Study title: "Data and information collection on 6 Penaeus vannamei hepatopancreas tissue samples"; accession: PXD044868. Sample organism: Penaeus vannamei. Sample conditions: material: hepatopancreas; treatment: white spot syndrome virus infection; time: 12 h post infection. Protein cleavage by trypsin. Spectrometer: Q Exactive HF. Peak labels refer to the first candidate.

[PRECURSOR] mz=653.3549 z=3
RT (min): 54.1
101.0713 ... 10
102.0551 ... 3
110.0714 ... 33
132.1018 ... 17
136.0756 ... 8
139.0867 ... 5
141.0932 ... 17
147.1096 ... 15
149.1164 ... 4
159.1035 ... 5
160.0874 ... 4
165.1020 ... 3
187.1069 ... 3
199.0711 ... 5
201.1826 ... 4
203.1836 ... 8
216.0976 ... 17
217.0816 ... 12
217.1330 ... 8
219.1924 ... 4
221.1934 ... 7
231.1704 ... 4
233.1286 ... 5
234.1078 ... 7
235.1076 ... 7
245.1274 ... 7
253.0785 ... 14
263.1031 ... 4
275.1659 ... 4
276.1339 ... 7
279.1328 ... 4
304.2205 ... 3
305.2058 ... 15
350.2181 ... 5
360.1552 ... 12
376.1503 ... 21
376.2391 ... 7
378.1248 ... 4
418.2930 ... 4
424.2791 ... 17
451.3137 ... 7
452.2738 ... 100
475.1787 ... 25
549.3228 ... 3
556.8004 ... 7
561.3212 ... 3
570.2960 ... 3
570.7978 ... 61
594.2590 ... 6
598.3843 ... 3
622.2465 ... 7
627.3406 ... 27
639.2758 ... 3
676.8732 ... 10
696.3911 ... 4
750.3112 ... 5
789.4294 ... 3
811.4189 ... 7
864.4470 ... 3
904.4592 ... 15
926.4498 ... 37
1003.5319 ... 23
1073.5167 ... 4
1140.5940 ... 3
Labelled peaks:
132.1018 y1
231.1704 y2
561.3212 b3
789.4294 b5
904.4592 b6
1003.5319 b7
1140.5940 b8
570.7978 b8++
627.3406 b9++
676.8732 b10++
864.4470 b13++
350.2181 internal VHL
376.1503 internal PYD
101.0713 Q immonium
110.0714 H immonium
136.0756 Y immonium
Best candidate: [iTRAQ8plex]-AQGLDDVHLVPYDVL (prob. 99%)
Modifications: an iTRAQ 8-plex tag on the N-terminus; Molecular formula: C82[13C]7H140N21[15N]O27; Calculated mass: 1957.0463 Da; Precursor error: -1.8 ppm; From protein: glutamate carboxypeptidase II (C7M84_003149, A0A423TNU3); Peptide ends: one end was not made by the enzyme